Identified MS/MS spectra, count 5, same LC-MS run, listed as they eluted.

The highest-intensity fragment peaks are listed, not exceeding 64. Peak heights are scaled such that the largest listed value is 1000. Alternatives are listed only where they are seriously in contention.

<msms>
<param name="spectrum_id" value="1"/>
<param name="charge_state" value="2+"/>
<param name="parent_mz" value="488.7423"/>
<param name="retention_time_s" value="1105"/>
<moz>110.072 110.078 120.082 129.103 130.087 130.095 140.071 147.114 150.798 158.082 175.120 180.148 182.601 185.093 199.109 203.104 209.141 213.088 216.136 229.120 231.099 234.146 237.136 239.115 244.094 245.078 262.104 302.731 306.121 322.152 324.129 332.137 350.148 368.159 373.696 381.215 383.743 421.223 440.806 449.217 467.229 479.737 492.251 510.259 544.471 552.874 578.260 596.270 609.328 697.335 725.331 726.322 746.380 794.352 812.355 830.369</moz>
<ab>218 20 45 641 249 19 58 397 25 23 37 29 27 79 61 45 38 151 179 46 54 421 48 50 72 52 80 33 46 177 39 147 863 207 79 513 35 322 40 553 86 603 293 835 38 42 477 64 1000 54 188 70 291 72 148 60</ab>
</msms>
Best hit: ETHVEFSK
ID confidence: very strong
Matched intensity: 84%
Species: Homo sapiens
Precursor neutral mass: 975.470 Da
Identified fragments:
m/z 147.114: y1
m/z 234.146: y2
m/z 381.215: y3
m/z 510.259: y4
m/z 609.328: y5
m/z 746.380: y6
m/z 373.696: y6++
m/z 231.099: b2
m/z 368.159: b3
m/z 467.229: b4
m/z 596.270: b5
m/z 830.369: b7
m/z 129.103: y1-H2O
m/z 130.087: y1-NH3
m/z 216.136: y2-H2O
m/z 492.251: y4-H2O
m/z 213.088: b2-H2O
m/z 350.148: b3-H2O
m/z 449.217: b4-H2O
m/z 578.260: b5-H2O
m/z 725.331: b6-H2O
m/z 812.355: b7-H2O
m/z 203.104: a2
m/z 479.737: precursor-H2O++
m/z 209.141: internal HV-CO
m/z 229.120: internal VE
m/z 237.136: internal HV
m/z 239.115: internal TH
m/z 110.072: Imm-H
m/z 120.082: Imm-F

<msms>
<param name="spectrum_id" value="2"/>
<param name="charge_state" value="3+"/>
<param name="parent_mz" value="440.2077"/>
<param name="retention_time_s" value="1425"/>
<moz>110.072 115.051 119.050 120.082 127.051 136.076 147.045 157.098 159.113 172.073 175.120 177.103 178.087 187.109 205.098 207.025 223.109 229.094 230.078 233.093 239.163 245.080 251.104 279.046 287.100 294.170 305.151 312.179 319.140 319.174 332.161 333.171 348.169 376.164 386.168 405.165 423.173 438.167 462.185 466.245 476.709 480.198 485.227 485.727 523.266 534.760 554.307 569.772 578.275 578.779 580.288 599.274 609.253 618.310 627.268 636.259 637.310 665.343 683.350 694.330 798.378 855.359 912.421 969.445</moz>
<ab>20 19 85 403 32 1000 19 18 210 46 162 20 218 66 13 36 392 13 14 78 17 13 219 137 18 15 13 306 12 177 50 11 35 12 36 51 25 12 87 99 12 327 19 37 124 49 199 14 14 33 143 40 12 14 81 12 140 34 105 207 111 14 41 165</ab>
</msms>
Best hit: YSVGNDELEHR
ID confidence: very strong
Matched intensity: 56%
Species: Homo sapiens
Precursor neutral mass: 1317.601 Da
Identified fragments:
m/z 175.120: y1
m/z 312.179: y2
m/z 554.307: y4
m/z 683.350: y5
m/z 798.378: y6
m/z 912.421: y7
m/z 969.445: y8
m/z 485.227: y8++
m/z 534.760: y9++
m/z 578.275: y10++
m/z 251.104: b2
m/z 636.259: b6
m/z 294.170: y2-H2O
m/z 665.343: y5-H2O
m/z 333.171: y5-H2O++
m/z 476.709: y8-NH3++
m/z 233.093: b2-H2O
m/z 332.161: b3-H2O
m/z 223.109: a2
m/z 157.098: internal VG
m/z 159.113: internal SV-CO
m/z 172.073: internal GN
m/z 187.109: internal SV
m/z 230.078: internal ND
m/z 245.080: internal DE
m/z 287.100: internal GND
m/z 386.168: internal VGND
m/z 110.072: Imm-H
m/z 136.076: Imm-Y

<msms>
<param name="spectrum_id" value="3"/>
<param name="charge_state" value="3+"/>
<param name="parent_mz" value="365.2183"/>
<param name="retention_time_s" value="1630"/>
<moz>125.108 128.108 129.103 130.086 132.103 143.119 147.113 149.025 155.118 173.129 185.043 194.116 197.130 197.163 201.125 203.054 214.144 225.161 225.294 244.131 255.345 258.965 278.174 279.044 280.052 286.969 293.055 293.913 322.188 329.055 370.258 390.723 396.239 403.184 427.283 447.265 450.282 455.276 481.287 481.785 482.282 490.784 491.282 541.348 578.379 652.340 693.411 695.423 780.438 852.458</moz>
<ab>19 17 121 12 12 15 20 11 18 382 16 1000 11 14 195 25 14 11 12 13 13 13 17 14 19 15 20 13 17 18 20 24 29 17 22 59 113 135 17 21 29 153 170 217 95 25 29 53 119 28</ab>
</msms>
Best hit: LSLSDKFRK
ID confidence: very strong
Matched intensity: 43%
Species: Homo sapiens
Precursor neutral mass: 1092.633 Da
Identified fragments:
m/z 147.113: y1
m/z 450.282: y3
m/z 578.379: y4
m/z 693.411: y5
m/z 780.438: y6
m/z 390.723: y6++
m/z 447.265: y7++
m/z 490.784: y8++
m/z 201.125: b2
m/z 129.103: y1-H2O
m/z 130.086: y1-NH3
m/z 173.129: a2
m/z 403.184: internal SLSD
m/z 491.282: y8++ isotope

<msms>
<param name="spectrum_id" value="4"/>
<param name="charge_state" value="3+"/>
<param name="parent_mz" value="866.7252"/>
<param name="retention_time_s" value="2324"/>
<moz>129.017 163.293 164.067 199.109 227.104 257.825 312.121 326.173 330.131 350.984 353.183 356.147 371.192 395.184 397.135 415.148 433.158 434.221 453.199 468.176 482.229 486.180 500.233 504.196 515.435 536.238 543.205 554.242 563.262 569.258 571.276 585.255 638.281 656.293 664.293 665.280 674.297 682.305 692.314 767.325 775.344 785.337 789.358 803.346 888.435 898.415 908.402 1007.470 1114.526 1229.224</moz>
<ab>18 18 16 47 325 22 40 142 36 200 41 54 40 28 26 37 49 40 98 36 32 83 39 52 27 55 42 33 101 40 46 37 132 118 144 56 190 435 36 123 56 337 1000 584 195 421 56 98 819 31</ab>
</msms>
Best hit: SSEEAGLEPPEETQPEVPEEMQR
ID confidence: strong
Matched intensity: 81%
Species: Homo sapiens
Precursor neutral mass: 2597.154 Da
Identified fragments:
m/z 434.221: y3
m/z 563.262: y4
m/z 692.314: y5
m/z 789.358: y6
m/z 395.184: y6++
m/z 888.435: y7
m/z 1114.526: y9
m/z 898.415: y15++
m/z 433.158: b4
m/z 504.196: b5
m/z 674.297: b7
m/z 803.346: b8
m/z 500.233: y8-H2O++
m/z 415.148: b4-H2O
m/z 486.180: b5-H2O
m/z 543.205: b6-H2O
m/z 656.293: b7-H2O
m/z 785.337: b8-H2O
m/z 199.109: internal EP-CO
m/z 227.104: internal EP
m/z 312.121: internal EEA-H2O
m/z 326.173: internal PEV
m/z 330.131: internal EEA
m/z 356.147: internal PEE
m/z 371.192: internal EAGL
m/z 453.199: internal EPPE
m/z 585.255: internal PEETQ
m/z 682.305: internal PPEETQ

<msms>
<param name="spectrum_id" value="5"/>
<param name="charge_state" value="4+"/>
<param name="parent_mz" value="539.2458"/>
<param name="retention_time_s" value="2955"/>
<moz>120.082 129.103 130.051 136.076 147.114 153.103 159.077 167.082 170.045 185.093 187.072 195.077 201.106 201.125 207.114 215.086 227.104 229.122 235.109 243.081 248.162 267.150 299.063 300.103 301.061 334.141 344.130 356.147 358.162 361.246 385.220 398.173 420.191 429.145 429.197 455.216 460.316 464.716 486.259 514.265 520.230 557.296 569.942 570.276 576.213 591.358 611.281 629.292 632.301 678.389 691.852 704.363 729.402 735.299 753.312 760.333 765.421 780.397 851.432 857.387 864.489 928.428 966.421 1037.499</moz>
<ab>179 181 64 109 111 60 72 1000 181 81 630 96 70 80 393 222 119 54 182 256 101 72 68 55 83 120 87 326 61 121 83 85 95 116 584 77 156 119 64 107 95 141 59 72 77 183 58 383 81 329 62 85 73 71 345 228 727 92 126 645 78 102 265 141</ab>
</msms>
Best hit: EMGEFFKDLEAPMDETHK
ID confidence: strong
Matched intensity: 36%
Species: Homo sapiens
Precursor neutral mass: 2152.954 Da
Identified fragments:
m/z 147.114: y1
m/z 385.220: y3
m/z 514.265: y4
m/z 629.292: y5
m/z 760.333: y6
m/z 857.387: y7
m/z 429.197: y7++
m/z 928.428: y8
m/z 464.716: y8++
m/z 569.942: y14+++
m/z 129.103: y1-H2O
m/z 267.150: y2-NH3
m/z 611.281: y5-H2O
m/z 420.191: y7-H2O++
m/z 520.230: y9-H2O++
m/z 243.081: b2-H2O
m/z 300.103: b3-H2O
m/z 429.145: b4-H2O
m/z 576.213: b5-H2O
m/z 334.141: internal GEF
m/z 344.130: internal PMD
m/z 358.162: internal DLE
m/z 486.259: internal KDLE
m/z 120.082: Imm-F
m/z 570.276: y14+++ isotope

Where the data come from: Sample organism: Homo sapiens. Cleaved with trypsin. Precursors were fragmented using HCD.